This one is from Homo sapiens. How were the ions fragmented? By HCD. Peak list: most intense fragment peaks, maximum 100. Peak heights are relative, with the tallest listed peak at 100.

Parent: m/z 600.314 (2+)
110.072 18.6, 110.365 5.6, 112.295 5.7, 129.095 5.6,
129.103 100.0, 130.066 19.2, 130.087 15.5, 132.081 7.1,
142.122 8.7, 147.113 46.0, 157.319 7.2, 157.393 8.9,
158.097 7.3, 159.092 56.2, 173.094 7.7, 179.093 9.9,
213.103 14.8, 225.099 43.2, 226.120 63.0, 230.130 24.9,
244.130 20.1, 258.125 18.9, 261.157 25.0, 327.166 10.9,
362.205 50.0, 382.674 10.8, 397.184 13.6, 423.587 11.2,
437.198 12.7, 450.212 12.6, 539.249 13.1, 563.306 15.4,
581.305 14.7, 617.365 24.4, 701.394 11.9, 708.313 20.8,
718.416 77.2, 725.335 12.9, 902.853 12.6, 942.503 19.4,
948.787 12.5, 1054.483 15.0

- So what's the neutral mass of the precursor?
  1198.613 Da [(m/z − 1.00728) × 2].

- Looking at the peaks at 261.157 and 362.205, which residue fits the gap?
  Peak-to-peak difference 101.048; matches threonine (T), residue mass 101.048.

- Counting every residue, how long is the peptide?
  A total of 11 residues.

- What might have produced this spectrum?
  WASHTAALTNK (0.99)

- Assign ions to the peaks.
  147.11: y1
261.16: y2
362.21: y3
617.37: y6
718.42: y7
942.50: y9
258.13: b2
725.34: b7
129.10: y1-H2O
130.09: y1-NH3
244.13: y2-NH3
701.39: y7-NH3
230.13: a2
173.09: TA internal
225.10: SH internal
397.18: ASHT internal
110.07: imm. H
159.09: imm. W

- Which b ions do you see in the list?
  b2 and b7.

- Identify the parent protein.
  Spindle assembly abnormal protein 6 homolog (SASS6, Q6UVJ0), residues 199 to 209.